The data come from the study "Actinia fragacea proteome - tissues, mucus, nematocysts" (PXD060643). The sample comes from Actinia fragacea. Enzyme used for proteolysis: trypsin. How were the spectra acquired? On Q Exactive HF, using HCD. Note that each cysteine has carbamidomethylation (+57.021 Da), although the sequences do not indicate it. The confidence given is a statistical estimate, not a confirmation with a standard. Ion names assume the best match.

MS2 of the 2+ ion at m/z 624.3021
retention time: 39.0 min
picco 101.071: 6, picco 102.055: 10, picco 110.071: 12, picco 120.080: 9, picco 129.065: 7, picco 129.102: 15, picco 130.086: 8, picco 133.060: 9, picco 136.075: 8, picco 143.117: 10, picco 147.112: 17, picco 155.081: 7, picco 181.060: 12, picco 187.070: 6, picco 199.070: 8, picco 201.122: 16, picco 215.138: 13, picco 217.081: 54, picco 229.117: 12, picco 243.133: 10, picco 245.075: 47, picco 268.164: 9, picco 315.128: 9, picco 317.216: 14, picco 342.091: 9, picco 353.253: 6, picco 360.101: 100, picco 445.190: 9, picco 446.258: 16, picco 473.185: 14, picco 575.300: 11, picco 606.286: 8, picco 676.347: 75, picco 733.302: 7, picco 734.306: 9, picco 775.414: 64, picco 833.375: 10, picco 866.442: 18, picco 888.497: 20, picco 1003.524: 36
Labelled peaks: b3 at 360.101, y6 at 676.347, y7 at 775.414, a2 at 217.081, b2 at 245.075, y9 at 1003.524, y8 at 888.497, y1 at 147.112, y4 at 446.258, int. VT at 201.122, y1-18 at 129.102, y3 at 317.216, b4 at 473.185, int. DL at 229.117, y5 at 575.300, immonium E at 102.055, b3-18 at 342.091, a4 at 445.190, y1-17 at 130.086, int. EG at 187.070
Rank 1: DEDLVTEEGLK 99%
Mods: none
Molecular formula: C52H86N12O23
Monoisotopic mass: 1246.5929 Da
Intensity explained: 75%
Precursor neutral mass: 1246.590 Da
Peptide ends: one end was not made by the enzyme
Residues the ladder does not order: D1-E2, G9-L10